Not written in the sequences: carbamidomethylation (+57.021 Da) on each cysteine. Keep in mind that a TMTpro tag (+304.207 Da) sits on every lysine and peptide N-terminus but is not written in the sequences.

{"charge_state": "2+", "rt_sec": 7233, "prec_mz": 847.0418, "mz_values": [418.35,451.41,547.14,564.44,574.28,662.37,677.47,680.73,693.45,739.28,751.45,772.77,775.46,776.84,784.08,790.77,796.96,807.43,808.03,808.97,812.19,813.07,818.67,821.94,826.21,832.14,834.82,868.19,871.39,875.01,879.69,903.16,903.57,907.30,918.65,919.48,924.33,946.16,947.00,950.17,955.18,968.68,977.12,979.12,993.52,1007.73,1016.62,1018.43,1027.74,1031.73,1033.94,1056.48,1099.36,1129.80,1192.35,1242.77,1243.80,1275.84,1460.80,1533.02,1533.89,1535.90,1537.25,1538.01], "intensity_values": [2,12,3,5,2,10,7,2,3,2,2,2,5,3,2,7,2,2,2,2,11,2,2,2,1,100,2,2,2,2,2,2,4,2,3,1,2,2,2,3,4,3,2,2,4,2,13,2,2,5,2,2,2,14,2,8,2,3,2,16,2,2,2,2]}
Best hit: LEDLQILIK
Certainty: near certain, 99%
Elemental formula: C66[13C]14H139N13[15N]4O21 | Share of listed intensity explained: 29% | Bond coverage: 7 of 8 | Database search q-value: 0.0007 | Protein match: Aconitate hydratase, mitochondrial (Aco2, Q99KI0) | Observed mass: 1692.069 Da | Termini: one end was not made by the enzyme
Peak annotations: y1+ (451.41) | y2+ (564.44) | b3+ (662.37) | y3+ (677.47) | b4+ (775.46) | b5+ (903.57) | y5+ (918.65) | y5+ iso1 (919.48) | b6+ (1016.62) | y6+ (1031.73) | b7+ or y7-NH3+ (1129.80) | b8+ (1242.77) | b8+ iso1 (1243.80) | y8+ (1275.84)

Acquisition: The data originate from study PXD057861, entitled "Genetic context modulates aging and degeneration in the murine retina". The sample originates from Mus musculus. Proteins were proteolysed with trypsin. The spectra come from Orbitrap Eclipse, and fragmentation was by CID. Fragment tolerance: 0.5 m/z.